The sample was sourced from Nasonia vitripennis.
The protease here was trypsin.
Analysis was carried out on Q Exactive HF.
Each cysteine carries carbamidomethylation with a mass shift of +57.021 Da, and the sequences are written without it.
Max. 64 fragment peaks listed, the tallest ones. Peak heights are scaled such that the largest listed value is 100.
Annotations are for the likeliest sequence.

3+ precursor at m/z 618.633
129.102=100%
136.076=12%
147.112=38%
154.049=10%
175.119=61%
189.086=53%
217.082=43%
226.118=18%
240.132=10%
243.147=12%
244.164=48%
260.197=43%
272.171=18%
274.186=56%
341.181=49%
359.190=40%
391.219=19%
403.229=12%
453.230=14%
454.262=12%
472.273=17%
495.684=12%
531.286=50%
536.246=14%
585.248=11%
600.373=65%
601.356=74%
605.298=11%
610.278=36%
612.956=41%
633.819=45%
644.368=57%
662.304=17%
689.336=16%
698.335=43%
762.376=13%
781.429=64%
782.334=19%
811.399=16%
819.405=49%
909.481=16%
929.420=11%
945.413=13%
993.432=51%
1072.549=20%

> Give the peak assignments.
136.076 -> Y immonium; 175.119 -> y1; 189.086 -> a2; 217.082 -> b2; 274.186 -> y2; 391.219 -> y6++; 403.229 -> y3; 531.286 -> y4; 605.298 -> y9++; 612.956 -> precursor-NH3+++; 633.819 -> y10++; 644.368 -> y5; 662.304 -> b11++; 689.336 -> y11-H2O++; 698.335 -> y11++; 762.376 -> y12++; 781.429 -> y6; 782.334 -> b7; 819.405 -> y13++; 909.481 -> y7; 945.413 -> b8; 1072.549 -> y8

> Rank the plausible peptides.
SENKEGHYQHLQEVR
How sure: secure, 99%
Also possible: none in contention

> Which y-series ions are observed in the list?
y1, y2, y3, y4, y5, y6, y7, y8, y9, y10, y11, y12 and y13.

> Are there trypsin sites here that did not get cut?
1, located after K4.

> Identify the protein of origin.
Uncharacterized protein (A0A7M7R1K5), residues 733 to 747.